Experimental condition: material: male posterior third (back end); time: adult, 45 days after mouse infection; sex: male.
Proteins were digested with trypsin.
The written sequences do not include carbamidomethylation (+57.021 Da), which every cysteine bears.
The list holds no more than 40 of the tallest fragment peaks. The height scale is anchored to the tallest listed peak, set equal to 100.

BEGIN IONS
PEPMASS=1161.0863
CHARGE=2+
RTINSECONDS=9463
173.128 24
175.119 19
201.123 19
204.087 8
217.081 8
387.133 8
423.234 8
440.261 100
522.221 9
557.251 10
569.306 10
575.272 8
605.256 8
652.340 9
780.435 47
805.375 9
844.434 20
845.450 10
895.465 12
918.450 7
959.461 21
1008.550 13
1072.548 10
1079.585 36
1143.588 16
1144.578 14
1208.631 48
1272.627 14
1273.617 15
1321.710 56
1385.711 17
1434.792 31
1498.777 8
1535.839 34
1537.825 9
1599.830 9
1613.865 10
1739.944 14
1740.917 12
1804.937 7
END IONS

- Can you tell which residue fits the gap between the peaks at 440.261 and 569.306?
  A gap of 129.045 fits glutamate (E), residue mass 129.043.

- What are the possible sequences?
  1. TVTDTGFTLLEALDKM(ox)EPPAR - almost certain, 99%

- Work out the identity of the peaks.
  [(440.261, "y4"), (1321.710, "y12-CH4SO"), (1208.631, "y11-CH4SO"), (780.435, "y7-CH4SO"), (1079.585, "y10-CH4SO"), (1535.839, "y14-CH4SO"), (1434.792, "y13-CH4SO"), (173.128, "a2"), (959.461, "y8"), (844.434, "y7"), (175.119, "y1"), (201.123, "b2"), (1385.711, "y12"), (1143.588, "y10"), (1272.627, "y11"), (1008.550, "y9-CH4SO"), (895.465, "y8-CH4SO"), (1072.548, "y9"), (557.251, "b6-H2O"), (569.306, "y5"), (805.375, "b8-H2O"), (652.340, "y6-CH4SO"), (1599.830, "y14"), (1498.777, "y13"), (423.234, "y4-NH3"), (217.081, "internal-TD"), (575.272, "b6"), (918.450, "b9-H2O")]

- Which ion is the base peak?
  What appears at m/z 440.261 is y4, namely the last 4 residues (PPAR), charge 1+.

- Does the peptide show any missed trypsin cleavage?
  The number of missed sites is 1: after K15.

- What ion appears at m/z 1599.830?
  m/z 1599.830 = y14; the last 14 residues (TLLEALDKMEPPAR), charge 1+.

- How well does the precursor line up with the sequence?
  Referenced to the computed m/z of 1161.0883, the error is -1.7 ppm.